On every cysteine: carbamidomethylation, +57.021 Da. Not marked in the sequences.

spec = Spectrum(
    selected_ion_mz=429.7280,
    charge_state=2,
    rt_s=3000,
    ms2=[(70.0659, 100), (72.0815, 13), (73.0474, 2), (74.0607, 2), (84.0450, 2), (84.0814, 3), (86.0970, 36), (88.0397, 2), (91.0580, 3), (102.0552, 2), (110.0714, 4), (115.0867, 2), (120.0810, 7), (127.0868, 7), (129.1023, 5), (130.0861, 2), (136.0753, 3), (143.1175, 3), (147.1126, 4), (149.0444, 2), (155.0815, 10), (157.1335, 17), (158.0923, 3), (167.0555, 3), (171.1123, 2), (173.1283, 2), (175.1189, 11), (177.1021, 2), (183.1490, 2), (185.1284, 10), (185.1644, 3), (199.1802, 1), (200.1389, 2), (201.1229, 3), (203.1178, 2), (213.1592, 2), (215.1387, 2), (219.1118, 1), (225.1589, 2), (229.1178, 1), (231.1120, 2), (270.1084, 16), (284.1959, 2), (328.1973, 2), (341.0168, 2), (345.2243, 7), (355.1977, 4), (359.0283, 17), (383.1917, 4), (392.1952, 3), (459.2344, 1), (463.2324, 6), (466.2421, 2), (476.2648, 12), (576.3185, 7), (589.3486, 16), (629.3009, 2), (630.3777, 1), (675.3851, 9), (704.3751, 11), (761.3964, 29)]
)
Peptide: PGDLMGLR
Estimated probability: 0.99
Monoisotopic mass: 857.4429 Da
Mass error: -1.7 ppm
Backbone bonds with an ion: 6 of 7
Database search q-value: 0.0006
Precursor neutral mass: 857.441 Da
Stretches of unproven order: G6-L7
Matched peaks: 175.1189 (y1 +R), 345.2243 (y3 +GL), 476.2648 (y4 +M), 589.3486 (y5 +L), 704.3751 (y6 +D), 761.3964 (y7 +G), 155.0815 (b2 +PG), 270.1084 (b3 +D), 383.1917 (b4 +L), 158.0923 (y1-17), 328.1973 (y3-17), 459.2344 (y4-17), 127.0868 (a2), 355.1977 (a4), 143.1175 (int GL-28), 171.1123 (int GL), 201.1229 (int DL-28), 229.1178 (int DL), 70.0659 (immonium P), 86.0970 (immonium L/I), 88.0397 (immonium D)

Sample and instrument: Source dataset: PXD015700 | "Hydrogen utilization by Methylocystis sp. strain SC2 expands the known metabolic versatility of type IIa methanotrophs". The sample was prepared from Methylocystis hydrogenophila. Sample conditions: strain: SC2; material: cells. Digestion protease: trypsin. Spectra from Q Exactive.